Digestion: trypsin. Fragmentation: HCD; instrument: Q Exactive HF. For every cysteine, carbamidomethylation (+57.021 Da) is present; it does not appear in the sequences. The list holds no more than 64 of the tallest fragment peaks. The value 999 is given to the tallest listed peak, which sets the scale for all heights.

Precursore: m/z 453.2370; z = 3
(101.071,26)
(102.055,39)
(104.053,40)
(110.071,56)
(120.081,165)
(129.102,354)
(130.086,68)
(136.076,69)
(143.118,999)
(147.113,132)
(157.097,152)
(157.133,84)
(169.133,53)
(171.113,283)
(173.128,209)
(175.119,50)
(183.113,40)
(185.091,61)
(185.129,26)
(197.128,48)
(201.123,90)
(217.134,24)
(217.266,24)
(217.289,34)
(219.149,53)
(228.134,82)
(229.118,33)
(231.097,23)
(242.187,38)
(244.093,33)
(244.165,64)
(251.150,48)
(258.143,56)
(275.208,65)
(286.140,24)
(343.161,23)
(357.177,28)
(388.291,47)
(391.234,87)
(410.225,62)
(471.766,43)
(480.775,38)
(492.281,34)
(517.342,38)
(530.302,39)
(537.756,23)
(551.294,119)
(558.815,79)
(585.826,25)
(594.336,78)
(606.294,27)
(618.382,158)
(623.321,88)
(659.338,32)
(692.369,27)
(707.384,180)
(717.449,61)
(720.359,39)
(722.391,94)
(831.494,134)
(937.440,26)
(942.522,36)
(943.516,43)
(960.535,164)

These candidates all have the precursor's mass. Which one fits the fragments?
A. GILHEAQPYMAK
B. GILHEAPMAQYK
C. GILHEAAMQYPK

C

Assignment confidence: 0.99
Peak labels: 101.071 = immonium Q, 102.055 = immonium E, 104.053 = immonium M, 110.071 = immonium H, 129.102 = y1-H2O, 130.086 = y1-NH3, 136.076 = immonium Y, 143.118 = a2, 147.113 = y1, 171.113 = b2, 244.165 = y2, 537.756 = y9^2, 606.294 = b11^2, 692.369 = b7, 937.440 = y8
Likely interfering peptide: GLAGVENVTELKK, charge 3, m/z 453.26; its peaks: 275.208 = y2, 388.291 = y3, 618.382 = y5, 717.449 = y6, 831.494 = y7, 960.535 = y8